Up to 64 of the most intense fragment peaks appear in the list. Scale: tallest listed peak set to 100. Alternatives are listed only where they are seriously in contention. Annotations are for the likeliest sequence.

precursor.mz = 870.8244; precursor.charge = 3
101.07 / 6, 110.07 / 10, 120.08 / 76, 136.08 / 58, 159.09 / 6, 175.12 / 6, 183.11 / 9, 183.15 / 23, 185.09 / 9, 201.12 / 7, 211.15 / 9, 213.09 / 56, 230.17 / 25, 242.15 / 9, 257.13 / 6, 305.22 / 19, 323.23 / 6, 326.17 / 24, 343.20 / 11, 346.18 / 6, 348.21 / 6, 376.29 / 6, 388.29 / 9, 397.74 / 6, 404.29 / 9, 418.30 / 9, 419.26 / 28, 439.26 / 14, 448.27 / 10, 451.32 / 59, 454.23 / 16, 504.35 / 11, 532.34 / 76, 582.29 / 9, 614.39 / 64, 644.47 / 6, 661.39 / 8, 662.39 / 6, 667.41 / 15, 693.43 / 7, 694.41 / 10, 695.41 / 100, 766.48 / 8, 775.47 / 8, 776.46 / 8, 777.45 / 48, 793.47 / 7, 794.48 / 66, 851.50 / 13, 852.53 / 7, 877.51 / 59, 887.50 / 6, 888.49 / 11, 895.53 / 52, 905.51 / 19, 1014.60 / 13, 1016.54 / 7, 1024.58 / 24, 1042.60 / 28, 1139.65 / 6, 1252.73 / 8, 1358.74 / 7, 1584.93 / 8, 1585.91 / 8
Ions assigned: 451.32 -> y(1) +K(tmtpro), 614.39 -> y(2) +Y, 777.45 -> y(3) +Y, 905.51 -> y(4) +Q, 1358.74 -> y(8), 419.26 -> b(1) +(tmtpro)-N, 532.34 -> b(2) +L, 695.41 -> b(3) +Y, 794.48 -> b(4) +V, 895.53 -> b(5) +T, 1042.60 -> b(6) +F, 1139.65 -> b(7) +P, 1252.73 -> b(8) +I, 887.50 -> y(4)-H2O, 888.49 -> y(4)-NH3, 1016.54 -> y(5)-NH3, 776.46 -> b(4)-H2O, 877.51 -> b(5)-H2O, 1024.58 -> b(6)-H2O, 504.35 -> a(2), 667.41 -> a(3), 766.48 -> a(4), 1014.60 -> a(6), 183.11 -> internal-VT-H2O, 183.15 -> internal-PI-CO, 185.09 -> internal-PD-CO, 201.12 -> internal-VT, 211.15 -> internal-PI, 213.09 -> internal-PD, 242.15 -> internal-LQ, 257.13 -> internal-QQ, 326.17 -> internal-IPD, 346.18 -> internal-TFP, 439.26 -> internal-IPDL, 454.23 -> internal-PDLQ, 582.29 -> internal-PDLQQ, 101.07 -> immonium Q, 120.08 -> immonium F, 136.08 -> immonium Y, 305.22 -> tag ion
Ranked matches:
1. (tmtpro)-NLYVTFPIPDLQQYYK(tmtpro) (confidence 0.99)
Mods: a TMTpro tag on the N-terminus and a TMTpro tag on K16; Matched intensity: 84%; Protein's organism: Mus musculus; Measured neutral mass: 2609.451 Da

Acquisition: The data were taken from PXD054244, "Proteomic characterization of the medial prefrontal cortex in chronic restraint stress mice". In terms of species, the sample is from Mus musculus. Sample details: material: medial prefrontal cortex. Protease used: trypsin. The instrument in this experiment was Orbitrap Fusion Lumos.